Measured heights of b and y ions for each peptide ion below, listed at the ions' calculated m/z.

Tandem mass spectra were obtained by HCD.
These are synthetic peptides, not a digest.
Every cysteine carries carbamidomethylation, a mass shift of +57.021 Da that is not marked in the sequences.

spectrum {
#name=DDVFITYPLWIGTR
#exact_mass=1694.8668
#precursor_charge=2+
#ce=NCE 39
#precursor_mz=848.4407
|m/z|relative abundance|Ion|
|---|---|---|
|175.119|1801|y1|
|231.061|4500|b2|
|276.167|200|y2|
|330.130|10000|b3|
|333.188|1500|y3|
|421.748|100|y7(2+)|
|446.272|1200|y4|
|477.198|1100|b4|
|590.282|100|b5|
|632.352|1100|y5|
|745.436|500|y6|
|842.488|8701|y7|
|1005.552|3601|y8|
|1106.599|7598|y9|
|1219.683|2900|y10|
|1366.752|1400|y11|
}

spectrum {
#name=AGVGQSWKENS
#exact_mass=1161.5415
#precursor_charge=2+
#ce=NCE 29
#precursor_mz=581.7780
|m/z|relative abundance|Ion|
|---|---|---|
|106.050|500|y1|
|129.066|1500|b2|
|220.093|1300|y2|
|228.134|2700|b3|
|285.156|2400|b4|
|349.135|300|y3|
|413.214|1300|b5|
|439.704|200|y7(2+)|
|472.235|300|b9(2+)|
|477.230|3000|y4|
|500.246|700|b6|
|517.749|800|y9(2+)|
|529.257|600|b10(2+)|
|546.259|300|y10(2+)|
|663.310|3201|y5|
|686.326|500|b7|
|750.342|7402|y6|
|878.400|1500|y7|
|935.422|10000|y8|
|943.463|2400|b9|
|1034.490|800|y9|
|1057.506|500|b10|
|1091.512|300|y10|
}

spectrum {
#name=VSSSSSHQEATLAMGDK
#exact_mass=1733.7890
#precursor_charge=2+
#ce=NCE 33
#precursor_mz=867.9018
|m/z|relative abundance|Ion|
|---|---|---|
|147.113|4492|y1|
|262.140|2463|y2|
|319.161|10000|y3|
|450.202|9131|y4|
|521.239|7393|y5|
|600.788|2610|y11(2+)|
|644.304|5361|y12(2+)|
|672.295|2174|b7|
|687.820|2029|y13(2+)|
|735.371|2463|y7|
|774.852|5073|y15(2+)|
|800.353|2174|b8|
|806.408|4783|y8|
|818.368|5220|y16(2+)|
|929.396|2319|b9|
|935.450|6377|y9|
|1000.433|2319|b10|
|1063.509|5220|y10|
|1101.481|2754|b11|
|1214.565|2319|b12|
}

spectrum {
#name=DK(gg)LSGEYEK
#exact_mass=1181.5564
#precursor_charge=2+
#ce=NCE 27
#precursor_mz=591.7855
|m/z|relative abundance|Ion|
|---|---|---|
|147.113|900|y1|
|276.155|500|y2|
|313.145|200|y5(2+)|
|358.172|2800|b2|
|439.219|1100|y3|
|471.256|2700|b3|
|534.272|2400|y8(2+)|
|558.288|600|b4|
|568.261|300|y4|
|625.283|2200|y5|
|712.315|7900|y6|
|744.352|400|b6|
|825.399|10000|y7|
|907.416|300|b7|
|1036.458|600|b8|
}

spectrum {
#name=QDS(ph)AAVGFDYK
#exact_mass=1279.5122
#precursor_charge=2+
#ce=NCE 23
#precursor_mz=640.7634
|m/z|relative abundance|Ion|
|---|---|---|
|147.113|1000|y1|
|244.093|900|b2|
|310.176|2200|y2|
|411.091|200|b3|
|425.203|1400|y3|
|482.128|200|b4|
|553.165|800|b5|
|572.271|700|y4|
|629.293|10000|y5|
|652.234|600|b6|
|728.361|4800|y6|
|799.398|2600|y7|
|870.436|700|y8|
|971.351|400|b9|
|1037.434|800|y9|
|1134.414|200|b10|
|1152.461|400|y10|
}

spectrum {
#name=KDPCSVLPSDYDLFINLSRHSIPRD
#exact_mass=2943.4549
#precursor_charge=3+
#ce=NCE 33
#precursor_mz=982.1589
|m/z|relative abundance|Ion|
|---|---|---|
|244.129|700|b2|
|387.199|500|y3|
|501.213|200|b4|
|587.315|200|y5|
|588.245|200|b5|
|687.313|500|b6|
|724.374|400|y6|
|727.897|100|y12(2+)|
|784.439|2600|y13(2+)|
|800.397|600|b7|
|841.952|200|y14(2+)|
|923.484|2500|y15(2+)|
|967.507|100|y8|
|980.997|200|y16(2+)|
|1024.513|600|y17(2+)|
|1073.040|10000|y18(2+)|
|1129.582|3401|y19(2+)|
|1179.116|1000|y20(2+)|
|1222.632|1600|y21(2+)|
|1302.647|400|y22(2+)|
|1351.174|800|y23(2+)|
}

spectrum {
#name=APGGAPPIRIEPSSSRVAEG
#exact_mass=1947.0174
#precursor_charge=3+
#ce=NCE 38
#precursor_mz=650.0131
|m/z|relative abundance|Ion|
|---|---|---|
|169.097|1000|b2|
|226.119|300|b3|
|283.140|2300|b4|
|354.177|400|b5|
|618.321|100|y6|
|644.336|200|y12(2+)|
|700.878|100|y13(2+)|
|705.353|200|y7|
|749.405|2000|y14(2+)|
|792.385|200|y8|
|797.931|7598|y15(2+)|
|833.450|900|y16(2+)|
|861.960|2300|y17(2+)|
|889.437|2200|y9|
|890.471|10000|y18(2+)|
|938.997|600|y19(2+)|
|1018.480|400|y10|
|1131.564|500|y11|
}

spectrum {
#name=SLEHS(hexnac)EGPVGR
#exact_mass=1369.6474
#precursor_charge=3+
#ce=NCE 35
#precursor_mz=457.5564
|m/z|relative abundance|Ion|
|---|---|---|
|175.119|1899|y1|
|201.123|4299|b2|
|232.140|2000|y2|
|330.166|300|b3|
|331.209|400|y3|
|428.262|2100|y4|
|467.225|2100|b4|
|485.283|10000|y5|
|614.326|5298|y6|
}